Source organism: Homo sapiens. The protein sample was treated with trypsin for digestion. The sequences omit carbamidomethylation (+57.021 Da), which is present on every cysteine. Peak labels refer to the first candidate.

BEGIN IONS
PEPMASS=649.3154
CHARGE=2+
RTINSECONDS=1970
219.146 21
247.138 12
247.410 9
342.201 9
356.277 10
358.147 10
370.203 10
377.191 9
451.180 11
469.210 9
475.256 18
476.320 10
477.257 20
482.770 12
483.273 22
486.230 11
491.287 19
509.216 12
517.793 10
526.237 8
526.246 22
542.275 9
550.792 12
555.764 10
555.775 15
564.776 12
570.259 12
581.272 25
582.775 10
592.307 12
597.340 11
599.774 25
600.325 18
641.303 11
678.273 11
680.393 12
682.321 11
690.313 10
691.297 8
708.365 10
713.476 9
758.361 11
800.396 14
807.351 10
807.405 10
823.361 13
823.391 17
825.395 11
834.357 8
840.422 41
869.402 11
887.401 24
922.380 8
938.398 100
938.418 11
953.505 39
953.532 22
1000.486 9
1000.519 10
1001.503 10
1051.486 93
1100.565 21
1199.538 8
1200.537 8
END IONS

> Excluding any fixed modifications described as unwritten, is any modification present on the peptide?
Yes, this peptide has phosphorylation on S8.

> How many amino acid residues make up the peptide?
It has 11 residues.

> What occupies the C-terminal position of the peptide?
It is lysine (K).

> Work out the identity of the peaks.
y8 (938.398) | y9 (1051.486) | y8-H3PO4 (840.422) | y9-H3PO4 (953.505) | y10++ (599.774) | y5 (581.272) | y9++ (526.246) | y10-H3PO4 (1100.565) | a2 (219.146) | y9-H3PO4++ (477.257) | precursor-H3PO4++ (600.325) | b4 (475.256) | y10-H3PO4++ (550.792) | y6-H3PO4 (597.340)

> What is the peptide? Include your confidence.
VFIDQNLS(ph)PGK, probability 99%

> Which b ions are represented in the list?
b4.

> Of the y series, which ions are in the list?
y5, y8, y9 and y10.

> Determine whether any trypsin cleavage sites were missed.
There are none.